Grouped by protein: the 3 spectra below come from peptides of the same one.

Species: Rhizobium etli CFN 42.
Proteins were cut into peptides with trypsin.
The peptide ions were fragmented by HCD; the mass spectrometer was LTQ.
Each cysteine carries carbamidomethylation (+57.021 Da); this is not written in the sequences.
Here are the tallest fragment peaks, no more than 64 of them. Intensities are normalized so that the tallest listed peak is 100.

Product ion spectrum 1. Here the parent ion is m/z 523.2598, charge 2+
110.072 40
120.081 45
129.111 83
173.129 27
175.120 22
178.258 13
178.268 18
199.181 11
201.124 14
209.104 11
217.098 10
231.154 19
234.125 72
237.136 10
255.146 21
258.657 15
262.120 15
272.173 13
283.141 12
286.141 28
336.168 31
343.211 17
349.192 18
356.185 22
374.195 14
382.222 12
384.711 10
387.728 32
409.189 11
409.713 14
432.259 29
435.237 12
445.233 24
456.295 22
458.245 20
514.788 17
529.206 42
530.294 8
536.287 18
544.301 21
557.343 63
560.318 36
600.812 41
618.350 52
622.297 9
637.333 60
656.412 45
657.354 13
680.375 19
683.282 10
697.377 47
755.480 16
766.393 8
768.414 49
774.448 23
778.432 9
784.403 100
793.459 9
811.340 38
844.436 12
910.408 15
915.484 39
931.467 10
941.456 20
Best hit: NFFTTYPR - 99%
Peaks accounted for:
y6: 784.403
a2: 234.125
y5: 637.333
F immonium: 120.081
y1: 175.120
y2-NH3: 255.146
y4: 536.287
b2: 262.120
y2: 272.173
y3: 435.237
b3: 409.189
y7: 931.467
y6-H2O: 766.393

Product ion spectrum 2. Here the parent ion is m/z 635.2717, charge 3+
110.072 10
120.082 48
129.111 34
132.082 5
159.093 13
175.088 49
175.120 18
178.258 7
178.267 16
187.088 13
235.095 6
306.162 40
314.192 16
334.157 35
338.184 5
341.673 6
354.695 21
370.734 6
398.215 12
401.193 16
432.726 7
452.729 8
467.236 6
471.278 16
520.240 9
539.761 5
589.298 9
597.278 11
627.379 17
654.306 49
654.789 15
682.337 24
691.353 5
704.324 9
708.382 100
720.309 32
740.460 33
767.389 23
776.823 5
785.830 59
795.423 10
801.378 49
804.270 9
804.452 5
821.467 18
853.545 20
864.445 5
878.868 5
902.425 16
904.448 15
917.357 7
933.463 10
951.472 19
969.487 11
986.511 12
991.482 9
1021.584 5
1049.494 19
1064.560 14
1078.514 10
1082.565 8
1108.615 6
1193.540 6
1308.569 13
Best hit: FWMMDDSSHIGMQYR - 99%
Peaks accounted for:
y13(2+): 785.830
y5: 654.306
F immonium: 120.082
a2: 306.162
b2: 334.157
y12(2+): 720.309
y6: 767.389
y1: 175.120
y11(2+): 654.789
y7: 904.448
y11: 1308.569
W immonium: 159.093
y4: 597.278
y9: 1078.514
H immonium: 110.072
y8: 991.482
y7(2+): 452.729
y10: 1193.540
y13-H2O(2+): 776.823
y9(2+): 539.761
y14(2+): 878.868
y2: 338.184
Apparently also in the isolation window: HQTIMALSSIIPALHDR, 3+, precursor 635.01. Ions: b6 682.337, y6 708.382, b7 795.423, y7 821.467, b9 969.487, y9 1021.584, b10 1082.565, y10 1108.615

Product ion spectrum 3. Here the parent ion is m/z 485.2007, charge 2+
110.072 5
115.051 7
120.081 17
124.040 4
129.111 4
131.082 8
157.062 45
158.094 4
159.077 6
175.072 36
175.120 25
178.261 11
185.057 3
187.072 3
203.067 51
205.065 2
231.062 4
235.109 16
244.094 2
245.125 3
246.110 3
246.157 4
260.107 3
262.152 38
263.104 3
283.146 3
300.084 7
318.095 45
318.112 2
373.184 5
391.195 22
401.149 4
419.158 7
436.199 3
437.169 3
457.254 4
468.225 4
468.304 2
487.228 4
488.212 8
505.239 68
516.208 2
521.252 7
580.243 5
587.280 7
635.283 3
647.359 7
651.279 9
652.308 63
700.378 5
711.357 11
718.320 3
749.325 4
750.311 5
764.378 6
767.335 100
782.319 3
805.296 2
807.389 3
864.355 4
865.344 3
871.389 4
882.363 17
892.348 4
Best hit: SDDFNESR - 99%
Peaks accounted for:
y6: 767.335
y4: 505.239
y5: 652.308
b2: 203.067
b3: 318.095
y2: 262.152
a2: 175.072
y1: 175.120
y3: 391.195
F immonium: 120.081
y7: 882.363
int(DF-CO): 235.109
y4-NH3: 488.212
b3-H2O: 300.084
y6-NH3: 750.311
y3-H2O: 373.184
y6-H2O: 749.325
y7-H2O: 864.355
int(DD): 231.062
y1-NH3: 158.094
y4-H2O: 487.228
y5-NH3: 635.283
y2-NH3: 245.125
int(DF): 263.104
b2-H2O: 185.057
y7-NH3: 865.344
int(NE): 244.094
Apparently also in the isolation window: DAMAEEM[+15.9949]R, 2+, precursor 484.70. Ions: b2 187.072, b3 318.112, y4 580.243, y5 651.279, y6 782.319

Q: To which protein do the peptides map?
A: Protein FixC (RHE_PD00226, Q8KLB7).

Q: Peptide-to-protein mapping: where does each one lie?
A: FWMMDDSSHIGMQYR (77-91), SDDFNESR (92-99), NFFTTYPR (379-386).

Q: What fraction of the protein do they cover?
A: 7% coverage, from 31 of 435 residues.